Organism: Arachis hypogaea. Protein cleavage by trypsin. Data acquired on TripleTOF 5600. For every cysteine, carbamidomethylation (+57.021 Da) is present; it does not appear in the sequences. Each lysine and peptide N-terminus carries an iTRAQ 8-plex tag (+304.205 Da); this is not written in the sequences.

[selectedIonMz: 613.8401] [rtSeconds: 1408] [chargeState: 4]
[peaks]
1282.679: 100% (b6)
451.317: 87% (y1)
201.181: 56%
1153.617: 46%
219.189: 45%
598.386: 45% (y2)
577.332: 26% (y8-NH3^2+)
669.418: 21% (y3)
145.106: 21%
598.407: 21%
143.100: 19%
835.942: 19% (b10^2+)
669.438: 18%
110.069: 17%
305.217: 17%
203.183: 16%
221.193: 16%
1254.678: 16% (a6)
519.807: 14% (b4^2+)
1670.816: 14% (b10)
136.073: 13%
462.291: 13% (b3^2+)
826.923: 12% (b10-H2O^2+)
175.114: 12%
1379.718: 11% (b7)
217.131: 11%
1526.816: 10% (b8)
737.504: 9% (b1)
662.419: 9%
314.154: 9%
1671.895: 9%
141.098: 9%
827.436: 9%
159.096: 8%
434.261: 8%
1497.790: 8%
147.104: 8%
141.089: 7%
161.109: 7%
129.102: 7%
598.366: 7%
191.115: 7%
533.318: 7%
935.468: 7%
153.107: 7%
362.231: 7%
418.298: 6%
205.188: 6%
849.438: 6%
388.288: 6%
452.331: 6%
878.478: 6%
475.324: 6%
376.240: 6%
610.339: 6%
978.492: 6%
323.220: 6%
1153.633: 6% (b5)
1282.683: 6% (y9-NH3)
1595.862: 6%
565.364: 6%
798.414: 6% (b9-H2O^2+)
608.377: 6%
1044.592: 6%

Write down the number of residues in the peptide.
14 residues.

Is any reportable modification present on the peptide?
No modifications to list.

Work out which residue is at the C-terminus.
It is lysine (K).

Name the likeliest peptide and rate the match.
KADDDEPFSGLAFK (firm)

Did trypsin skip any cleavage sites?
Missed sites: 1, after K1.

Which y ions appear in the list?
y1, y2 and y3.

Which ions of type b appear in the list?
b1, b3, b4, b5, b6, b7, b8 and b10.

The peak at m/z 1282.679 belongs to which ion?
The peak at m/z 1282.679 is assigned to b6, which represents the first 6 residues (KADDDE), charge 1+.